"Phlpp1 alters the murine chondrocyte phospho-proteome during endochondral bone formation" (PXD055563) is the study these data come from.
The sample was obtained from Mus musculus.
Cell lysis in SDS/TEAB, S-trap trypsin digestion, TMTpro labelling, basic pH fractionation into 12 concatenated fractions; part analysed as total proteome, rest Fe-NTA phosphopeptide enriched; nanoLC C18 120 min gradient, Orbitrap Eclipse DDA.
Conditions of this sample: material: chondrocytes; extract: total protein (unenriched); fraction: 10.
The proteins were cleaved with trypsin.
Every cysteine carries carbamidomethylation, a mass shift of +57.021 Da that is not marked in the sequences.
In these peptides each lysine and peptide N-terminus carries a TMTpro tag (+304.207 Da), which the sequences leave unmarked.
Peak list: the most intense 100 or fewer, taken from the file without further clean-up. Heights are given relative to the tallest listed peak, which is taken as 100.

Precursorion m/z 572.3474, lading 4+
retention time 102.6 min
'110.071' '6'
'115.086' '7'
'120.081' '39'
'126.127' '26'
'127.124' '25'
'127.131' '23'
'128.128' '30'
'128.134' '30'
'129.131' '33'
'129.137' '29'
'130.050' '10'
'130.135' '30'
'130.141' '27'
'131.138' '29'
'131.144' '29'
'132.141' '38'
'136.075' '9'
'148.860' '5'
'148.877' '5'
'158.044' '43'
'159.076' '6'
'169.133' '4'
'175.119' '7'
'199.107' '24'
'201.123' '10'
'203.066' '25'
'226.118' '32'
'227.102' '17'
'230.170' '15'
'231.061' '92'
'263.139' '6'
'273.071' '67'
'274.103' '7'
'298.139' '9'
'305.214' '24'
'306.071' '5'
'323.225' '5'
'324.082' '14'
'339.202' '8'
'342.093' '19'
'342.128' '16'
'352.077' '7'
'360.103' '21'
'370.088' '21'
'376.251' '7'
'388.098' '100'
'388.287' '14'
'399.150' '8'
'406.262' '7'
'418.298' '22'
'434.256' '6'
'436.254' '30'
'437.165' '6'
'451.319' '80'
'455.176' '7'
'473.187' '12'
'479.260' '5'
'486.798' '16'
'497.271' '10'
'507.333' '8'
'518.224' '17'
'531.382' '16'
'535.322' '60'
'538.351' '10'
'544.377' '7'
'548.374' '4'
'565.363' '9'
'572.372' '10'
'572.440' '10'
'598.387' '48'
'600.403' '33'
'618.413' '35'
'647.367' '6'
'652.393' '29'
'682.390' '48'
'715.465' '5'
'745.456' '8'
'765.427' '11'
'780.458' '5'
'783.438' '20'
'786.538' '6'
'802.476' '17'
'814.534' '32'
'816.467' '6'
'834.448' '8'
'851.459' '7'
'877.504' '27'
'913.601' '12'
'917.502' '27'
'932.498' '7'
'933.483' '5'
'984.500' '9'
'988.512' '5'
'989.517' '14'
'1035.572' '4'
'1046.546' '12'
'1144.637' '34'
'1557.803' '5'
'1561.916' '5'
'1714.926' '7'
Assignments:
y1: 451.319
y2: 565.363
y3: 652.393
y4: 780.458
y5: 877.504
y7: 1035.572
b1: 418.298
b2: 531.382
b3: 618.413
b4: 715.465
b5: 814.534
b6: 913.601
b3-H2O: 600.403
a5: 786.538
intact tag: 305.214
reporter ion: 126.127
reporter ion: 127.124
reporter ion: 127.131
reporter ion: 128.128
reporter ion: 128.134
reporter ion: 129.131
reporter ion: 129.137
reporter ion: 130.135
reporter ion: 130.141
reporter ion: 131.138
reporter ion: 131.144
reporter ion: 132.141
First choice: LLSPVVPQISAPQSNK
Match probability: 99%
Chemical formula: C91[13C]14H178N22[15N]4O29
Precursor error: +0.0 ppm
Backbone bonds with an ion: 12 of 15
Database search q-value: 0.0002
Stretches of unproven order: P7-I9, S10-A11